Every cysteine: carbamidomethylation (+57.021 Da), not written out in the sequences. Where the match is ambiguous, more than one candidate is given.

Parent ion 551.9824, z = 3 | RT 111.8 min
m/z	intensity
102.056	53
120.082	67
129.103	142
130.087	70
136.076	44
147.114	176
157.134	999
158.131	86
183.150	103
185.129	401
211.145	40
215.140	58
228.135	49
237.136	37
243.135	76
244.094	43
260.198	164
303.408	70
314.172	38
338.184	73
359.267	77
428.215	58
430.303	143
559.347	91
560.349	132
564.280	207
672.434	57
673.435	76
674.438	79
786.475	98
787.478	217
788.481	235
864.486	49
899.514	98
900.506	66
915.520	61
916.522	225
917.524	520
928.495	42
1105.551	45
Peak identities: y2 +YR (338.18), y4 +PE (564.28), y9 (1105.55), b2 +LP (211.15), b8 (864.49), a2 (183.15), imm. E (102.06), imm. Y (136.08)
Suggested sequence: LPPLKADELLPEYR, 90%
Mods: none; Monoisotopic mass: 1652.9138 Da; Matched intensity: 11%; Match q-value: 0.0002; Source protein: Small ribosomal subunit protein uS15m (bonsai, Q8WTC1)

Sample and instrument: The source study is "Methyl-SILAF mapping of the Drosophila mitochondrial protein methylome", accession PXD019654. Species: Drosophila melanogaster. The protein sample was treated with trypsin for digestion. Fragmentation technique: HCD.